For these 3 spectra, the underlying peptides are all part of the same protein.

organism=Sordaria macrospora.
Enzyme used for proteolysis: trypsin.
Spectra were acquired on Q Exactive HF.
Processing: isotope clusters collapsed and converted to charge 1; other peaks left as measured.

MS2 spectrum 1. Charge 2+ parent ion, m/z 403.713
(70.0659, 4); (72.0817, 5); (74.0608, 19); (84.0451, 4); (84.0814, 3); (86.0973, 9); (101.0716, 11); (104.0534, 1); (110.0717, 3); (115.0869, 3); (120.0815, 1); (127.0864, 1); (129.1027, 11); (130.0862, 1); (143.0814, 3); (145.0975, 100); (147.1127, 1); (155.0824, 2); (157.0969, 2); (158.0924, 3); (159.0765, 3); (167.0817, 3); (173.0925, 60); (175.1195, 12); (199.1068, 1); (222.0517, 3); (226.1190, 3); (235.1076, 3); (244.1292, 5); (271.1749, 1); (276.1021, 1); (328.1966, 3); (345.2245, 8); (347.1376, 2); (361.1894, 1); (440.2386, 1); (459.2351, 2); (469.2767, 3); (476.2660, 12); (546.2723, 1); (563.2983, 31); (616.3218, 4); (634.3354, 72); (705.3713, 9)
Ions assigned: y1 = 175.1195; y3 = 345.2245; y4 = 476.2660; y5 = 563.2983; y6 = 634.3354; y7 = 705.3713; b2 = 173.0925; b3 = 244.1292; y1-NH3 = 158.0924; y2-NH3 = 271.1749; y3-NH3 = 328.1966; y4-NH3 = 459.2351; y5-NH3 = 546.2723; y6-H2O = 616.3218; b2-H2O = 155.0824; b3-H2O = 226.1190; a1 = 74.0608; a2 = 145.0975; AA-CO internal = 115.0869; AA internal = 143.0814; AS internal = 159.0765; SMG internal = 276.1021; ASMG internal = 347.1376; imm(L/I) = 86.0973; imm(M) = 104.0534
Peptide: TAASMGIR (confident)

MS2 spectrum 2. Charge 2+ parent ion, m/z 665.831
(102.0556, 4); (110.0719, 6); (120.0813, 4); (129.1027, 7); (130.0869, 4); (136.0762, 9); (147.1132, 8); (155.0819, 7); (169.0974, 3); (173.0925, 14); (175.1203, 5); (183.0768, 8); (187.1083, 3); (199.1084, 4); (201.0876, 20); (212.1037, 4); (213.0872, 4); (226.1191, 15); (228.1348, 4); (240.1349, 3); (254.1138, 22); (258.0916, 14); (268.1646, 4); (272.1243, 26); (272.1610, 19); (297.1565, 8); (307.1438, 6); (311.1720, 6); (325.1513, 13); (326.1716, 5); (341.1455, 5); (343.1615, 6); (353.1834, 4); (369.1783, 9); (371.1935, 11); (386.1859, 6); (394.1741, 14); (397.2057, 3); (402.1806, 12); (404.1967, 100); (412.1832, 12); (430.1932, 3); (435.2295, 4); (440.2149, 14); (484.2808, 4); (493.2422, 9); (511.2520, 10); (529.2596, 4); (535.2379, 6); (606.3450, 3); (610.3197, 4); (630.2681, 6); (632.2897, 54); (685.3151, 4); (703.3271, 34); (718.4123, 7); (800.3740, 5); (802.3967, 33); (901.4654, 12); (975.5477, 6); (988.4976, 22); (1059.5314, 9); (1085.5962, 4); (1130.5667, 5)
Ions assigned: y1 = 147.1132; y2 = 307.1438; y3 = 404.1967; y4 = 535.2379; y5 = 632.2897; y6 = 703.3271; y7 = 802.3967; y8 = 901.4654; y9 = 988.4976; y10 = 1059.5314; y11 = 1130.5667; b2 = 201.0876; b3 = 272.1243; b4 = 343.1615; b5 = 430.1932; b6 = 529.2596; y1-H2O = 129.1027; y1-NH3 = 130.0869; y3-H2O = 386.1859; b2-H2O = 183.0768; b3-H2O = 254.1138; b4-H2O = 325.1513; b5-H2O = 412.1832; b6-H2O = 511.2520; b7-H2O = 610.3197; a1 = 102.0556; a2 = 173.0925; AP internal = 169.0974; SV internal = 187.1083; PC[Carbamidomethyl] internal = 258.0916; VAP internal = 268.1646
Peptide: EAAASVVAPMPC[Carbamidomethyl]K (confident)

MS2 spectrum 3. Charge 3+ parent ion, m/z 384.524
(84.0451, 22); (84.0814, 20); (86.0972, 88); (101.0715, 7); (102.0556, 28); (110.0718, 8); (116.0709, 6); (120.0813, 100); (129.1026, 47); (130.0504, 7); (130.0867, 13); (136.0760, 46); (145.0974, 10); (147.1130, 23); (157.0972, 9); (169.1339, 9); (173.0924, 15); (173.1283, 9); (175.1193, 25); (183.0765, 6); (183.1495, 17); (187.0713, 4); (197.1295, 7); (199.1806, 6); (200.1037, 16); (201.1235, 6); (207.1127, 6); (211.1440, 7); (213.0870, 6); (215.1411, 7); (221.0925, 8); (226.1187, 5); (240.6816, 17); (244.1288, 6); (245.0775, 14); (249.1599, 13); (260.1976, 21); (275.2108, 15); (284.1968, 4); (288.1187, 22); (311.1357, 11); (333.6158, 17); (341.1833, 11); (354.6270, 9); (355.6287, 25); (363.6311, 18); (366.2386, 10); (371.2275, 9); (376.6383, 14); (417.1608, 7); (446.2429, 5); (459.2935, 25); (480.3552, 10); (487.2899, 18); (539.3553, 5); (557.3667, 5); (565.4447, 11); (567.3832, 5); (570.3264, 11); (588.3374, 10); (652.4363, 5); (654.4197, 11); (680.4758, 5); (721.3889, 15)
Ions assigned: y1 = 147.1130; y2 = 260.1976; y4 = 459.2935; y5 = 588.3374; b2 = 173.0924; b3 = 288.1187; b4 = 417.1608; y1-H2O = 129.1026; y1-NH3 = 130.0867; y3-NH3 = 371.2275; y5-H2O = 570.3264; a2 = 145.0974; imm(E-H2O) = 84.0451; imm(K-NH3) = 84.0814; imm(L/I) = 86.0972; imm(Q) = 101.0715; imm(E) = 102.0556; imm(F) = 120.0813
Peptide: TADEFEAQLK (confident)

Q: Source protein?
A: Uncharacterized protein (SMACR_01282, A0A8S8ZXI4).

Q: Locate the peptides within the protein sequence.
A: TAASMGIR (71-78), TADEFEAQLK (221-230), EAAASVVAPMPCK (666-678).

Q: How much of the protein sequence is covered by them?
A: The sequence coverage is 31 of 743 residues, equal to 4%.